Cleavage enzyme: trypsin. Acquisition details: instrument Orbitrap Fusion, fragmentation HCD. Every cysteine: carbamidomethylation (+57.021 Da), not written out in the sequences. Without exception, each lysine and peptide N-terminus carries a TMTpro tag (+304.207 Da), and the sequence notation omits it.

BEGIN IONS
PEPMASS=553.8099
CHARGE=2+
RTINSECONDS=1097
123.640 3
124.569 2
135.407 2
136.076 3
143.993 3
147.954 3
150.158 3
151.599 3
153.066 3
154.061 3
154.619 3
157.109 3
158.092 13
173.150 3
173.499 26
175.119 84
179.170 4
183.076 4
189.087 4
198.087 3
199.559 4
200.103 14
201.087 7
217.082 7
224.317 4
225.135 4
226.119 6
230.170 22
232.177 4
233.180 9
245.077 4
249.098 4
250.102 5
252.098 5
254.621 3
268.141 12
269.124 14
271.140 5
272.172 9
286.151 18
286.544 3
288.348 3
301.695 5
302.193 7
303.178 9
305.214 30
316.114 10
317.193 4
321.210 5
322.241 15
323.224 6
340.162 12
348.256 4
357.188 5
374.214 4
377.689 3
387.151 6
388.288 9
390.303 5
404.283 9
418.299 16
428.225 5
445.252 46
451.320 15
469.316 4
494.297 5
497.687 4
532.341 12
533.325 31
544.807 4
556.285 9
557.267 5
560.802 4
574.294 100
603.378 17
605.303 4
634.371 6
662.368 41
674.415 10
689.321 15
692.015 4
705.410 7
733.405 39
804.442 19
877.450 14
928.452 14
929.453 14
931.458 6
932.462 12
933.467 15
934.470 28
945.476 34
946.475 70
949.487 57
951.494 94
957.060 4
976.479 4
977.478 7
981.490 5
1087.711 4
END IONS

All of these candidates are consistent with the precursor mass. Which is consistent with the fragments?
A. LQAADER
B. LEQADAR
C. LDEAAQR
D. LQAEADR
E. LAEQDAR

C - LDEAAQR. Matched b and y ions: 3 for A, 3 for B, 11 for C, 3 for D and 3 for E.

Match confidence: confident
Annotation:
- y1-H2O, 157.109
- y1-NH3, 158.092
- y1, 175.119
- int. AAQ, 271.140
- y2-NH3, 286.151
- y2, 303.178
- cleaved tag, 305.214
- int. DEA, 316.114
- y3-NH3, 357.188
- y3, 374.214
- int. DEAA, 387.151
- a1, 390.303
- b1, 418.299
- y4-NH3, 428.225
- y4, 445.252
- b2, 533.325
- prec-H2O²⁺, 544.807
- y5-H2O, 556.285
- y5-NH3, 557.267
- y5, 574.294
- a3, 634.371
- b3, 662.368
- y6, 689.321
- a4, 705.410
- b4, 733.405
- b5, 804.442